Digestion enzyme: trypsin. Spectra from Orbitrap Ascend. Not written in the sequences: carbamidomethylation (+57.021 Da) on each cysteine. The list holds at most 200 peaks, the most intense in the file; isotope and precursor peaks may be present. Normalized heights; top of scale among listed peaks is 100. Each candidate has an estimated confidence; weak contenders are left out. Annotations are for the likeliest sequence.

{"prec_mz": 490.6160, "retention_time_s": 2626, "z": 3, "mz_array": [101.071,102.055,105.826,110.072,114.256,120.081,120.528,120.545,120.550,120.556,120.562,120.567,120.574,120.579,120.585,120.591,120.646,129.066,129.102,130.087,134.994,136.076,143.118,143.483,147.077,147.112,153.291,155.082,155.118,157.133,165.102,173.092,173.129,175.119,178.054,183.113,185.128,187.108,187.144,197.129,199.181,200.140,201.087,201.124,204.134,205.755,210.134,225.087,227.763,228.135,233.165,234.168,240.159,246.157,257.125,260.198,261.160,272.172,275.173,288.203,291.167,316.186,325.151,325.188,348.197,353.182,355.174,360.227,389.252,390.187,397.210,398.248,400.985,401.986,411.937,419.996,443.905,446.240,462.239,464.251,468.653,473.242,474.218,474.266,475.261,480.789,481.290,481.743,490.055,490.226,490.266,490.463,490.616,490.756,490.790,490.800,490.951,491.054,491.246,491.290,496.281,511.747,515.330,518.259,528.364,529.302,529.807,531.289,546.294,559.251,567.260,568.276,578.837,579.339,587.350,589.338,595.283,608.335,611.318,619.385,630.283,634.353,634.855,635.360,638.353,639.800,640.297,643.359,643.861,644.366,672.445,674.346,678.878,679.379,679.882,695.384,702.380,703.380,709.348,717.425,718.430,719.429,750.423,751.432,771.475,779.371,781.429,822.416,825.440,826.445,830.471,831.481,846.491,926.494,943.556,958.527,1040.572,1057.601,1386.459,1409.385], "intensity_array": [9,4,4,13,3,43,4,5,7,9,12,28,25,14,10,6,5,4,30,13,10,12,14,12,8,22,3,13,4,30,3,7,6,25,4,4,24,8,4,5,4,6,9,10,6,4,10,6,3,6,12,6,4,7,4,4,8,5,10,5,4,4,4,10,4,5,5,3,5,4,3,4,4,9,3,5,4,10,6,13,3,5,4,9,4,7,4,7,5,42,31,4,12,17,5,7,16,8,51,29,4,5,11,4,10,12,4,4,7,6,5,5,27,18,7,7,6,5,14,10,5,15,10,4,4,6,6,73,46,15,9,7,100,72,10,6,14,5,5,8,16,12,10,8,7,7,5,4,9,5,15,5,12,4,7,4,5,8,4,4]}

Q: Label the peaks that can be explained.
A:
| m/z | ion |
|---|---|
| 147.112 | y1 |
| 360.227 | y3 |
| 474.266 | y4 |
| 587.350 | y5 |
| 702.380 | y6 |
| 830.471 | y7 |
| 943.556 | y8 |
| 1057.601 | y9 |
| 529.302 | y9²⁺ |
| 578.837 | y10²⁺ |
| 643.359 | y11²⁺ |
| 678.878 | y12²⁺ |
| 185.128 | b2 |
| 129.102 | y1-H2O |
| 130.087 | y1-NH3 |
| 1040.572 | y9-NH3 |
| 634.353 | y11-H2O²⁺ |
| 157.133 | a2 |
| 490.616 | parent³⁺ |
| 102.055 | imm(E) |
| 529.807 | y9²⁺ isotope |
| 579.339 | y10²⁺ isotope |
| 634.855 | y11-H2O²⁺ isotope |
| 635.360 | y11-H2O²⁺ 2nd isotope |
| 643.861 | y11²⁺ isotope |
| 644.366 | y11²⁺ 2nd isotope |
| 679.379 | y12²⁺ isotope |
| 679.882 | y12²⁺ 2nd isotope |
| 703.380 | y6 isotope |
| 831.481 | y7 isotope |

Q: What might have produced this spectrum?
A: LAEVNLKDLNNVK (99%)

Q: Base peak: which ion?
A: m/z 678.878 is assigned as y12²⁺, that is, the last 12 residues (AEVNLKDLNNVK), charge 2+.

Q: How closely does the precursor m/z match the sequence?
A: Error in ppm: +0.8 (calculated m/z 490.6156).

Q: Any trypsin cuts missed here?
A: After K7; 1 in total.